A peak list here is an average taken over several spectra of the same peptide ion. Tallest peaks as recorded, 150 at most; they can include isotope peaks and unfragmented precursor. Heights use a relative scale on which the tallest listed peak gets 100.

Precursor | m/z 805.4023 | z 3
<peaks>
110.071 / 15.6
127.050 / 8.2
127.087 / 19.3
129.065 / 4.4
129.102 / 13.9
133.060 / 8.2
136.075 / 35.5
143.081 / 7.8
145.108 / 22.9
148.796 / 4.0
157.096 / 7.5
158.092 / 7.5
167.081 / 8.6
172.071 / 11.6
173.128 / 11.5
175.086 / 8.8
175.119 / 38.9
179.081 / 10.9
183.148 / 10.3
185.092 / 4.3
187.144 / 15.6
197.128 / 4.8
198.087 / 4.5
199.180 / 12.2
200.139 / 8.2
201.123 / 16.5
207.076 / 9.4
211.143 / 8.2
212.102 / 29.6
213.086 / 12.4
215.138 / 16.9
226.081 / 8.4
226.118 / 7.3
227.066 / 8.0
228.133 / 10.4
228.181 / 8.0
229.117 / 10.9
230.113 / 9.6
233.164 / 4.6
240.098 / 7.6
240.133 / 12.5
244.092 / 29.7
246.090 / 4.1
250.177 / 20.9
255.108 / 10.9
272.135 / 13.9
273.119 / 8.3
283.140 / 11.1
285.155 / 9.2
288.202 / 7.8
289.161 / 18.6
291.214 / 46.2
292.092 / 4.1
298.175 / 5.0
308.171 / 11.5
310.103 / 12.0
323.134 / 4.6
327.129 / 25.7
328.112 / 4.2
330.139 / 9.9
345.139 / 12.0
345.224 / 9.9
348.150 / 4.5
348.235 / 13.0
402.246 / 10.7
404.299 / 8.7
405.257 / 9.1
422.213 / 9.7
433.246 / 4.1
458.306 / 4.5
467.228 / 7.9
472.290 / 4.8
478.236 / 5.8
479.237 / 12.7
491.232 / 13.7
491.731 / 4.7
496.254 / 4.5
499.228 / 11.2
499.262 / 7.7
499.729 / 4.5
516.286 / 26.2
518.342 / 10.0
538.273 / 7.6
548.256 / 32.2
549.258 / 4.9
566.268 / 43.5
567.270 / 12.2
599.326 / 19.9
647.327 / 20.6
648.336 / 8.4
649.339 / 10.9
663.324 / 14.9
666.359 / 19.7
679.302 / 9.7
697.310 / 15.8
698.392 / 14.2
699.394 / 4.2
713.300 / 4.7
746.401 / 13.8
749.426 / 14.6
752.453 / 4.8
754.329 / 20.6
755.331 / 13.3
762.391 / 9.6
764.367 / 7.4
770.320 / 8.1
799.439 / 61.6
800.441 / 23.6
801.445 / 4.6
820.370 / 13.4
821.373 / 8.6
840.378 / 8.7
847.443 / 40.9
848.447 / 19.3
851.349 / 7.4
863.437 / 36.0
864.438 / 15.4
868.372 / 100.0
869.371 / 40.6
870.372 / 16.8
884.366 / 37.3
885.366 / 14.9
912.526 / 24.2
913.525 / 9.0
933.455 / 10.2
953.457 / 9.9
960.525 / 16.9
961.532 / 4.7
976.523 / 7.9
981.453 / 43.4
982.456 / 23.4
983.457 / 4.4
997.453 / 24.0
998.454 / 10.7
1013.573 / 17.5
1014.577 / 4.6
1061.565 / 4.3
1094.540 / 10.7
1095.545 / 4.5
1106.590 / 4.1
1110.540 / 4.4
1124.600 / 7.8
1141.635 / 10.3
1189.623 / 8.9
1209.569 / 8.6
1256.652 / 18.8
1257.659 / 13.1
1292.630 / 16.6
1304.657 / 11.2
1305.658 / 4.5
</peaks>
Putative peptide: [iTRAQ4plex]-YNGSMGNLIDQTITVM[Oxidation]NLNR
Probability correct: 0.98
Mods: an iTRAQ 4-plex tag on the N-terminus and oxidation on M16 | Explained intensity: 49% | Order taken from the database: Q11-T12
Peak assignments:
imm(Y) 136.075
whole tag 145.108
y1-NH3 158.092
y1 175.119
y2-NH3 272.135
int. GNL 285.155
y2 289.161
b1 308.171
int. DQT-H2O 327.129
int. DQT 345.139
y3 402.246
b2 422.213
b3 479.237
y4-NH3 499.262
y4 516.286
a4 538.273
b4-H2O 548.256
b4-H2O M+1 549.258
b4 566.268
b4 M+1 567.270
y5-CH4SO 599.326
y5 663.324
b5-H2O 679.302
b5 697.310
y6-CH4SO 698.392
y6-CH4SO M+1 699.394
b6 754.329
b6 M+1 755.331
y6 762.391
y7-CH4SO 799.439
y7-CH4SO M+1 800.441
y7-CH4SO M+2 801.445
a7 840.378
b7-NH3 851.349
y7 863.437
y7 M+1 864.438
b7 868.372
b7 M+1 869.371
b7 M+2 870.372
y8-CH4SO 912.526
y8-CH4SO M+1 913.525
a8 953.457
y8 976.523
b8 981.453
b8 M+1 982.456
b8 M+2 983.457
y9-CH4SO 1013.573
y9-CH4SO M+1 1014.577
b9 1094.540
b9 M+1 1095.545
y10-CH4SO 1141.635
b10 1209.569
y11-CH4SO 1256.652
y11-CH4SO M+1 1257.659

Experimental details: The sample material stems from Plasmodium falciparum. MS2 fragmentation method: HCD.